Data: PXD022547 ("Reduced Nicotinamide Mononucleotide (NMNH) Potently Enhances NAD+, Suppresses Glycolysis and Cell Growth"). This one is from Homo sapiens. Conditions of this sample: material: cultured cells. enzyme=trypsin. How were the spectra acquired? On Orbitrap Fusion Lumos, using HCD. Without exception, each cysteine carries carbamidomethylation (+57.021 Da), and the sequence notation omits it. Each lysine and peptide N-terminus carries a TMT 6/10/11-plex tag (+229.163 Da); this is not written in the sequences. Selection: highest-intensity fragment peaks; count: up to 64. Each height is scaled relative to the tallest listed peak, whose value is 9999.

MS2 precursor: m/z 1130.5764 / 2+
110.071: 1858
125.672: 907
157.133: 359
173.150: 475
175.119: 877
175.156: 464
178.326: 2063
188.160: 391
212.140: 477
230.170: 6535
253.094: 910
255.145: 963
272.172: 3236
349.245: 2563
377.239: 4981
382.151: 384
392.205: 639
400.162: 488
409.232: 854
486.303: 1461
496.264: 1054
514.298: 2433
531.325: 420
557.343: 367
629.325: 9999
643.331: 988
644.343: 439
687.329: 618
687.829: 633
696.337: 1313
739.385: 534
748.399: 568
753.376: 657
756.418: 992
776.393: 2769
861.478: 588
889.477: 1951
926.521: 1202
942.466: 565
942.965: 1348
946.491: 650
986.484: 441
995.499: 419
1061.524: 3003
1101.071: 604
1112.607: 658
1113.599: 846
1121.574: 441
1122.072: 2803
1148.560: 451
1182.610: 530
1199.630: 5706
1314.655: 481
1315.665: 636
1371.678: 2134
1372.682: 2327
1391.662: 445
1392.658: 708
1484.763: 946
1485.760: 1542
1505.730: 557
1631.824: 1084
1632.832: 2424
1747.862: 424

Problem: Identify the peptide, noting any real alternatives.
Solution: FHDFLGDSWGILFSHPR
How sure: 0.99

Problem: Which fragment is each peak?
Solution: 175.12: y1; 272.17: y2; 409.23: y3; 496.26: y4; 643.33: y5; 756.42: y6; 926.52: y8; 1112.61: y9; 1199.63: y10; 1314.66: y11; 1371.68: y12; 1484.76: y13; 1631.82: y14; 942.47: y16 2+; 377.24: b1; 514.30: b2; 629.33: b3; 776.39: b4; 889.48: b5; 946.49: b6; 1061.52: b7; 1148.56: b8; 1391.66: b10; 696.34: b10 2+; 255.15: y2-NH3; 392.21: y3-NH3; 739.39: y6-NH3; 1182.61: y10-NH3; 687.33: b10-H2O 2+; 349.25: a1; 486.30: a2; 748.40: a4; 861.48: a5; 1121.57: prec-H2O 2+; 1122.07: prec-NH3 2+; 253.09: internal-HD; 400.16: internal-HDF; 110.07: imm. H; 230.17: cleaved tag; 687.83: b10-H2O 2+ isotope; 1315.67: y11 isotope; 1372.68: y12 isotope; 1392.66: b10 isotope; 1485.76: y13 isotope

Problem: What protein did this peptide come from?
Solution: Peroxiredoxin-6 (PRDX6, P30041), residues 25 to 41.

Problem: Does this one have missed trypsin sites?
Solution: No site was missed.

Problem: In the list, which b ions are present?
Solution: b1, b2, b3, b4, b5, b6, b7, b8 and b10.